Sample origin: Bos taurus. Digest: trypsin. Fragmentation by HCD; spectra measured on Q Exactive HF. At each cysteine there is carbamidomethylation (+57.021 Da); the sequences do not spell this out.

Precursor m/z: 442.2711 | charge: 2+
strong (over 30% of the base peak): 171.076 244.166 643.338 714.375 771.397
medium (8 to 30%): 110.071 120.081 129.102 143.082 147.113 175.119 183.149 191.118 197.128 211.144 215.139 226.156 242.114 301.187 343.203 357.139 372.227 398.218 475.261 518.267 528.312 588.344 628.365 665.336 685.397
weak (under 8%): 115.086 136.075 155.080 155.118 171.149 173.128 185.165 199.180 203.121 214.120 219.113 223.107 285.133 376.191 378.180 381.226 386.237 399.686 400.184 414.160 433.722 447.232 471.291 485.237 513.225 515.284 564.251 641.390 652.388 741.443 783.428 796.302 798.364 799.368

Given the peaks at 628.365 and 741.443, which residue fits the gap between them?
gap=113.078; residue=leucine or isoleucine (L/I); residue mass=113.084

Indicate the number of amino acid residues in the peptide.
It has 9 residues.

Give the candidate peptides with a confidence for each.
AAILEAAPK [highly likely]

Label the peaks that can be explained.
147.11 -> y(1), 244.17 -> y(2), 386.24 -> y(4), 515.28 -> y(5), 628.37 -> y(6), 741.44 -> y(7), 143.08 -> b(2), 129.10 -> y(1)-H2O, 226.16 -> y(2)-H2O, 115.09 -> a(2)

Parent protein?
Ribosome binding protein 1 (RRBP1, F1MDC1), residues 167 to 175.

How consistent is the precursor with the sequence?
The mass error is +11.5 ppm, as the calculated m/z is 442.2660.